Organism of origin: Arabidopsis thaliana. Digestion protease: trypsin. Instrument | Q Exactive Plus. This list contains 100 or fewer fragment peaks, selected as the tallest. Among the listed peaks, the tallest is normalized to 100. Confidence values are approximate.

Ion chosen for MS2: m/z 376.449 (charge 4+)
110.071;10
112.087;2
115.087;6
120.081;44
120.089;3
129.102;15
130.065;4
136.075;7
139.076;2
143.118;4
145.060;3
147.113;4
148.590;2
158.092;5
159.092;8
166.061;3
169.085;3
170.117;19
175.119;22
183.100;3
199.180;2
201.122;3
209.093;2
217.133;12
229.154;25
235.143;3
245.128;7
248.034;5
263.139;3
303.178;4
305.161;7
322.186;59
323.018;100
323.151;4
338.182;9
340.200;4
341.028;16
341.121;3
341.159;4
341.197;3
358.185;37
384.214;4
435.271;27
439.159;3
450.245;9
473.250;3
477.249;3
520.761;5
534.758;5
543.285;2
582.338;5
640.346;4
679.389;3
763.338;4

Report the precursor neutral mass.
With 1.00728 as the proton mass, (m/z − 1.00728) × 4 = 1501.767 Da.

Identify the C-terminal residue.
Arginine (R).

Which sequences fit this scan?
DGEHKKEPFIFR (secure)

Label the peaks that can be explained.
immonium H at 110.071, immonium R-NH3 at 112.087, immonium F at 120.081, a2 at 145.060, y1-NH3 at 158.092, y1 at 175.119, y2-NH3 at 305.161, y2 at 322.186, y5++ at 340.200, y3 at 435.271, b4 at 439.159, b9++ at 534.758, y4 at 582.338, y5 at 679.389

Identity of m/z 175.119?
Ion: y1. m/z: 175.119. Corresponds to the last residue (R), charge 1+.

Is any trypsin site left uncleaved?
The sequence shows 2: after K5 and K6.

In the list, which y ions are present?
y1, y2, y3, y4 and y5.